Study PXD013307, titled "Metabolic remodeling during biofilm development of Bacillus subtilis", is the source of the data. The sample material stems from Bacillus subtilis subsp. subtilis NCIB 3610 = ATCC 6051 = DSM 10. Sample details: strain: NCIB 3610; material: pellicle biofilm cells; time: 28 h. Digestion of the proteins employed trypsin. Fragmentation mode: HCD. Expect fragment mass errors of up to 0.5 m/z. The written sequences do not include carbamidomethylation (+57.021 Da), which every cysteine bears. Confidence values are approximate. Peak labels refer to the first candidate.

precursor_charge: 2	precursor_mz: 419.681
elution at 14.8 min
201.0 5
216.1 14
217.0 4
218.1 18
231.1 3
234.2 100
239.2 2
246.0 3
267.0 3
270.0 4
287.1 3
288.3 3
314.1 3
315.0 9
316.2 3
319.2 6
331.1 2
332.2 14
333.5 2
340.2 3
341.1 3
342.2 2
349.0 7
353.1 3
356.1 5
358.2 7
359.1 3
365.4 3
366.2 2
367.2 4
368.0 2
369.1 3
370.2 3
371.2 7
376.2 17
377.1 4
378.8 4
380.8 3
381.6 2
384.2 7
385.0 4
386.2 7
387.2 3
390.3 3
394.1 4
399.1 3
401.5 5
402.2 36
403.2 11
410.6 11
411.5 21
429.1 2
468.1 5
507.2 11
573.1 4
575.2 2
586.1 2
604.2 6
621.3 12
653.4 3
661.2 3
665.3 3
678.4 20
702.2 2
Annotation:
y3	319.2
y4	376.2
y5	507.2
y6	621.3
y7	678.4
b3	332.2
y4-H2O	358.2
b3-H2O	314.1
b3-NH3	315.0
b2 or y2	218.1
p-H2O++	410.6
y4 iso1	377.1
Assignment: CGNMGTAK (near certain, 99%)
Mods: only the fixed ones
Molecular formula: C31H55N11O12S2
Share of listed intensity explained: 27%
Cleavages seen: 5 of 7
Stretches of unproven order: T6-K8